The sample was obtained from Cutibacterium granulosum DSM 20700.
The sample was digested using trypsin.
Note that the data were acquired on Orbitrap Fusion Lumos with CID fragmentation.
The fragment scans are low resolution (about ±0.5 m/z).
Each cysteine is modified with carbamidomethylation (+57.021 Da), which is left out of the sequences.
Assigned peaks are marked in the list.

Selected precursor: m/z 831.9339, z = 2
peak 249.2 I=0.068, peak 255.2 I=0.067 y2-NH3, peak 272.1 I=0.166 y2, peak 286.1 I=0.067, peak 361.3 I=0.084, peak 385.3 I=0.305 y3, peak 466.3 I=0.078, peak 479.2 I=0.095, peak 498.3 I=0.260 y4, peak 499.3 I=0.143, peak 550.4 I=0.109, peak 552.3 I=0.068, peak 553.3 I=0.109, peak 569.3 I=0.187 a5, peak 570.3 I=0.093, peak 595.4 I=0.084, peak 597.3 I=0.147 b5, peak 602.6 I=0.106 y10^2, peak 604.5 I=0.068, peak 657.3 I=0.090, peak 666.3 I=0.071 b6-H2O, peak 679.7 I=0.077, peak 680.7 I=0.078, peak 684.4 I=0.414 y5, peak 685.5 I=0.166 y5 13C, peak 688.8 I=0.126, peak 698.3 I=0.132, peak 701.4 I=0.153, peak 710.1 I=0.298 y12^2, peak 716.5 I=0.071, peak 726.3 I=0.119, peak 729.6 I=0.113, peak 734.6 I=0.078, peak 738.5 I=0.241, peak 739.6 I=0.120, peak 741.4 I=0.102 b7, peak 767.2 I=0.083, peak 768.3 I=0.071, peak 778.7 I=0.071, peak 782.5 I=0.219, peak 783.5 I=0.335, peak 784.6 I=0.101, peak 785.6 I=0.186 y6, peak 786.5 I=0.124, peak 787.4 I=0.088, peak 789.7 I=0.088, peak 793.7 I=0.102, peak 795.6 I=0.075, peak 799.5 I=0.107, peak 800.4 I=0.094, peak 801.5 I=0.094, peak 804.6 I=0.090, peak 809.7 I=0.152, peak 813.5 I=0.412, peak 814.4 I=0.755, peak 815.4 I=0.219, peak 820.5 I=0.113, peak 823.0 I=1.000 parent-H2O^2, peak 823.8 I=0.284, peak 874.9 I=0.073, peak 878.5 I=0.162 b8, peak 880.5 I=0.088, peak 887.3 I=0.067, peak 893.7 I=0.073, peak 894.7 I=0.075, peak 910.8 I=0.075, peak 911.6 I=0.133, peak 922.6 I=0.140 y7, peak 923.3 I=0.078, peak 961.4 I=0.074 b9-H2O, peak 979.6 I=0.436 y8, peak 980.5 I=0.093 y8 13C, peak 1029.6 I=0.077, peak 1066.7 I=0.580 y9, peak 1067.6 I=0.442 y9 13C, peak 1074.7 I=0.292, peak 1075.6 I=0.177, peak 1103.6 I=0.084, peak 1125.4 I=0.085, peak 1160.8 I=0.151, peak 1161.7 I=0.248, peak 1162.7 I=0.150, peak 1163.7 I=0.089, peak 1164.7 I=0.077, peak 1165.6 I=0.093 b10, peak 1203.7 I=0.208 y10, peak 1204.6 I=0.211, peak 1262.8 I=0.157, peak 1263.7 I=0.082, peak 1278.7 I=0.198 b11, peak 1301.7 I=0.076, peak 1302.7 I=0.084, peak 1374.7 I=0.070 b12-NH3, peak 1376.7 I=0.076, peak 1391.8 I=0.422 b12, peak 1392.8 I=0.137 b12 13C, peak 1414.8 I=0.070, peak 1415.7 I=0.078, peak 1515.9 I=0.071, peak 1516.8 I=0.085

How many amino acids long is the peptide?
Residue count: 14.

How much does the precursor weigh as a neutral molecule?
A neutral mass of 1661.853 Da follows from (m/z − 1.00728) × 2.

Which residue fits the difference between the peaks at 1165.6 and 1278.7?
That is a gap of 113.1, so it matches leucine or isoleucine (L/I) (residue mass 113.1).

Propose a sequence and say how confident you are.
* MLSQHSGHTWLLPR, very strong, 99%

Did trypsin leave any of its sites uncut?
Missed sites: 0.

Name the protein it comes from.
LexA repressor (lexA, U1GJM1), residues 202 to 215.